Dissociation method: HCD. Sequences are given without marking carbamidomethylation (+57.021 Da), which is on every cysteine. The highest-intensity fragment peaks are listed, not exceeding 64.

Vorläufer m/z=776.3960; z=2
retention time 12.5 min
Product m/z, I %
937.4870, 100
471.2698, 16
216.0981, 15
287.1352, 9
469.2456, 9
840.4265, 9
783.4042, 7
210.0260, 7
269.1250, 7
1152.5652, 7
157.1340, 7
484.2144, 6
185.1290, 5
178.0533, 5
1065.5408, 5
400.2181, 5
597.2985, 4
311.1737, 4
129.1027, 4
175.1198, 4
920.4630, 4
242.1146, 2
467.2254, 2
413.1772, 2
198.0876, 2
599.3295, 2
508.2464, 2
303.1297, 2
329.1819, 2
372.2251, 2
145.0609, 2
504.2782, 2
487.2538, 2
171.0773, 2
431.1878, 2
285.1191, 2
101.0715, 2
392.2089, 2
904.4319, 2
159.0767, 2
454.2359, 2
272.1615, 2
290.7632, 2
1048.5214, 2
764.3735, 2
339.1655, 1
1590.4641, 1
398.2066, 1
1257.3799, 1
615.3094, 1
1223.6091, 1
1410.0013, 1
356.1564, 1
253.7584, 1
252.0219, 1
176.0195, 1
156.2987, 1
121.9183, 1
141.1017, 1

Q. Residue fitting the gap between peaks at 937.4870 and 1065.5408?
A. Spacing 128.0538 -> glutamine (Q), residue mass 128.0586.

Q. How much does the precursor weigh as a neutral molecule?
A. 1550.777 Da. Working: subtract the proton mass 1.00728 from the m/z, then multiply by 2.

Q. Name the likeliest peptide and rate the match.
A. ALSGASQPGPSGAPAQR
Probability correct: 99%

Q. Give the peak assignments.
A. 101.0715 -> imm Q, 145.0609 -> internal SG, 157.1340 -> a2, 159.0767 -> internal AS, 175.1198 -> y1, 185.1290 -> b2, 198.0876 -> internal SQ-H2O, 216.0981 -> internal SQ, 242.1146 -> internal GPS, 269.1250 -> internal ASQ-H2O, 272.1615 -> b3, 287.1352 -> internal ASQ, 303.1297 -> internal SGAS, 311.1737 -> b4-H2O, 329.1819 -> b4, 339.1655 -> internal PGPS, 372.2251 -> a5, 392.2089 -> y8²⁺, 400.2181 -> b5, 454.2359 -> y4-NH3, 467.2254 -> internal PGPSGA, 469.2456 -> y10²⁺, 471.2698 -> y4, 487.2538 -> b6, 597.2985 -> b7-H2O, 599.3295 -> y6, 615.3094 -> b7, 783.4042 -> y8, 840.4265 -> y9, 920.4630 -> y10-NH3, 937.4870 -> y10, 1048.5214 -> y11-NH3, 1065.5408 -> y11, 1152.5652 -> y12, 1223.6091 -> y13

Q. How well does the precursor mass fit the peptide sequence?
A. The calculated m/z equals 776.3973; accordingly, the error equals -1.7 ppm.